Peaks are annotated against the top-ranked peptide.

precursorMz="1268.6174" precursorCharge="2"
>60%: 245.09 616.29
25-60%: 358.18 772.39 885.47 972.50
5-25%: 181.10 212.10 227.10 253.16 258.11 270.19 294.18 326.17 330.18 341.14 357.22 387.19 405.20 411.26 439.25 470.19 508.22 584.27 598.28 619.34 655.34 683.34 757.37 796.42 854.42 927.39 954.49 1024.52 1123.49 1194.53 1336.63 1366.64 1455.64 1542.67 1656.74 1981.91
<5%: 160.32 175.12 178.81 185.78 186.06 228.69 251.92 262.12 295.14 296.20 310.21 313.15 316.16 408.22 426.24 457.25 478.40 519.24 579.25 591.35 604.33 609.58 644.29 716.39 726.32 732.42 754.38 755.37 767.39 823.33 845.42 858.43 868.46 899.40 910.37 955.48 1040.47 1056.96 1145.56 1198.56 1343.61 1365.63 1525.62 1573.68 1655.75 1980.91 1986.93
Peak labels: y(3)+ +EEK = 405.20, y(4)+ +N = 519.24, y(5)+ +P = 616.29, y(6)+ +R = 772.39, y(7)+ +L = 885.47, y(8)+ +S = 972.50, y(9)+ +C(+47.98) = 1123.49, y(10)+ +A = 1194.53, y(12)+ +NF = 1455.64, y(13)+ +S = 1542.67, y(14)+ +L = 1655.75, y(17)+ +PEV = 1980.91, b(3)+ +VVP = 296.20, y(3)-H2O+ = 387.19, y(5)-H2O+ = 598.28, y(6)-H2O+ = 754.38, y(6)-NH3+ = 755.37, y(8)-H2O+ = 954.49, y(8)-NH3+ = 955.48, internal-PEV = 326.17, internal-PNE = 341.14, internal-SLR = 357.22, internal-PM(+15.99)L = 358.18, internal-LPEV = 439.25, internal-VPM(+15.99)L = 457.25, internal-PNEE = 470.19, internal-C(+47.98)SLR = 508.22, internal-PM(+15.99)LPE = 584.27, internal-PM(+15.99)LPEV = 683.34, y(14)+ M+1 = 1656.74, y(17)+ M+1 = 1981.91
Proposed peptides:
1) VVPM(+15.99)LPEVLSNFAC(+47.98)SLRPNEEK (prob. 90%)
PTMs: oxidation on M4 and trioxidation on C14 | Matched intensity: 57% | Cleavages seen: 13 of 21 | Protein's organism: Flavobacterium johnsoniae | Precursor neutral mass: 2535.220 Da | Residues the ladder does not order: V1-P3, M4-L5, P6-V8, N11-F12, E20-K22

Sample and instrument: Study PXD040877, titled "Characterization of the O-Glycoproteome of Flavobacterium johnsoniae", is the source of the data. Sample from Flavobacterium johnsoniae UW101. Proteolytic enzyme: trypsin. Measurements were performed with Orbitrap Fusion Lumos as the instrument.